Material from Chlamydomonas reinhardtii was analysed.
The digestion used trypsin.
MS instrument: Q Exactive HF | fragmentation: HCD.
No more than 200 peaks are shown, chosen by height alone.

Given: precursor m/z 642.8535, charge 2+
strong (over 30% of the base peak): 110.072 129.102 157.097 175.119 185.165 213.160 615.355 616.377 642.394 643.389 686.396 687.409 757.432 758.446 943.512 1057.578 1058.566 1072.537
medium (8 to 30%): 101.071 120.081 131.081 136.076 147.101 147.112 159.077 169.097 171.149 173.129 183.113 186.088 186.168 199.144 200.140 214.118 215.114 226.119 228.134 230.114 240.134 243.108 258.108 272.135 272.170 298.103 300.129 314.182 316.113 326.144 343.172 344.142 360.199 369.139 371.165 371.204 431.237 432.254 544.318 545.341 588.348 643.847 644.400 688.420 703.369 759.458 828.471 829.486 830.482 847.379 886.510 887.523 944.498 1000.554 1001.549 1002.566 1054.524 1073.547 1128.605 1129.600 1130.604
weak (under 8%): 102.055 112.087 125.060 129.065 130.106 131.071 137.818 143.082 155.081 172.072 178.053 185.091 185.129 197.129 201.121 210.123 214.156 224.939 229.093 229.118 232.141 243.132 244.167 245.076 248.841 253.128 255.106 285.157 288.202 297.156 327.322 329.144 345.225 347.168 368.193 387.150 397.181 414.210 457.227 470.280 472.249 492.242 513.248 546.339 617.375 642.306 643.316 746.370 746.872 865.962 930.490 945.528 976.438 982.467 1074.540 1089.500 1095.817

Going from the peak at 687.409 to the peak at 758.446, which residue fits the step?
The gap equals 71.037 and corresponds to alanine (A), which has a residue mass of 71.037.

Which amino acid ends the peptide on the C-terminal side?
Arginine (R).

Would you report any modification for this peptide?
No, there is none to report.

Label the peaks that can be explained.
y1	175.119
y2	288.202
y3	345.225
y4	432.254
y5	545.341
y6	616.377
y7	687.409
y8	758.446
y9	829.486
y10	886.510
y12	1000.554
y13	1057.578
y14	1128.605
b2	157.097
b3	228.134
b4	285.157
b3-H2O	210.123
a2	129.102
a3	200.140
internal-GGG	172.072
internal-AGG	186.088
internal-AAA	214.118
internal-GGGG	229.093
internal-AGGG	243.108
imm(R-NH3)	112.087
a2 isotope	130.106
y5 isotope	546.339
y6 isotope	617.375
y9 isotope	830.482
y14 isotope	1129.600
y14 2nd isotope	1130.604

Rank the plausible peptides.
GVAGGGGAAAALSGLR
Match confidence: probable
Could also be: LVEDAAAALAANR [outside chance]
Different peptides fit this precursor.

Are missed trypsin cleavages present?
No missed sites.